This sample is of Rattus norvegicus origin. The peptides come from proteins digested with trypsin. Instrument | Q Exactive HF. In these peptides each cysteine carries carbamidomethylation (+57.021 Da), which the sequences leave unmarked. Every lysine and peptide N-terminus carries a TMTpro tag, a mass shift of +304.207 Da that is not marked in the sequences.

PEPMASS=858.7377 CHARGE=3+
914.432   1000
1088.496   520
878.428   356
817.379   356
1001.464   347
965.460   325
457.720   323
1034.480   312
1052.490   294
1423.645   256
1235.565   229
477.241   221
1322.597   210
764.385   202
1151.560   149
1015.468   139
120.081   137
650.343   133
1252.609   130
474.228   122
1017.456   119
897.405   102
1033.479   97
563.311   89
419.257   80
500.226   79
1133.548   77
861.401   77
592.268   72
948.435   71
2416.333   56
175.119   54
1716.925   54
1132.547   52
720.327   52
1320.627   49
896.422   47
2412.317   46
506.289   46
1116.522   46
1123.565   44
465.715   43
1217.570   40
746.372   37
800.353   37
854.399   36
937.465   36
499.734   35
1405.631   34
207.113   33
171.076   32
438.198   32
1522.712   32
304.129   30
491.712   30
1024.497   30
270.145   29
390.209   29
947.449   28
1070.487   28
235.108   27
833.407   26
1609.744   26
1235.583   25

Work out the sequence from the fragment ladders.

The precursor has m/z 858.7377 and charge 3+, which gives a neutral mass of 2573.191 Da.

Here is the y series, read from the C-terminus and starting from water plus a proton (19.018):
y1 175.119: +156.101 = R
y3 390.209: +215.090 = a gap that could be N + T, or Q + S
y4 477.241: +87.032 = S
y5 592.268: +115.027 = D
y6 720.327: +128.059 = Q
y7 817.379: +97.052 = P
y8 914.432: +97.053 = P
y9 1001.464: +87.032 = S
y10 1088.496: +87.032 = S
y11 1235.565: +147.069 = F
y12 1322.597: +87.032 = S
y13 1423.645: +101.048 = T
y14 1522.712: +99.067 = V
y15 1609.744: +87.032 = S
MH+ minus the last y ion: 964.45 = an unresolved gap

b ions read from the N-terminal end; the starting point is a proton (1.007):
b1 419.257: +418.250 = N with the terminal +304.21
b2 506.289: +87.032 = S
b3 563.311: +57.022 = G
b4 650.343: +87.032 = S
b5 764.385: +114.042 = N
b6 878.428: +114.043 = N
b7 965.460: +87.032 = S
b8 1052.490: +87.030 = S
b9 1151.560: +99.070 = V
b10 1252.609: +101.049 = T

Result: NSGSNNSSVTSFSSPPQDS<215.090>R, incomplete where a mass is shown.

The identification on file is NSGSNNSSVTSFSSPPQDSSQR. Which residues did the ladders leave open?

The gap of 215.090 is SQ, calculated 215.091.
The peptide's calculated mass is 2573.191 Da.

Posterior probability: 0.99
Assignments: 175.119 y1 +R, 390.209 y3 +SQ, 477.241 y4 +S, 592.268 y5 +D, 720.327 y6 +Q, 817.379 y7 +P, 914.432 y8 +P, 457.720 y8 2+, 1001.464 y9 +S, 1088.496 y10 +S, 1235.565 y11 +F, 1322.597 y12 +S, 1423.645 y13 +T, 1522.712 y14 +V, 1609.744 y15 +S, 419.257 b1 +N, 506.289 b2 +S, 563.311 b3 +G, 650.343 b4 +S, 764.385 b5 +N, 878.428 b6 +N, 965.460 b7 +S, 1052.490 b8 +S, 1151.560 b9 +V, 1252.609 b10 +T, 800.353 y7-NH3, 896.422 y8-H2O, 897.405 y8-NH3, 1070.487 y10-H2O, 1405.631 y13-H2O, 746.372 b5-H2O, 861.401 b6-NH3, 947.449 b7-H2O, 948.435 b7-NH3, 1034.480 b8-H2O, 1133.548 b9-H2O, 1235.583 b10-NH3, 937.465 a7, 1024.497 a8, 1123.565 a9, 207.113 internal-SF-CO, 235.108 internal-SF, 438.198 internal-PPQD, 120.081 Imm-F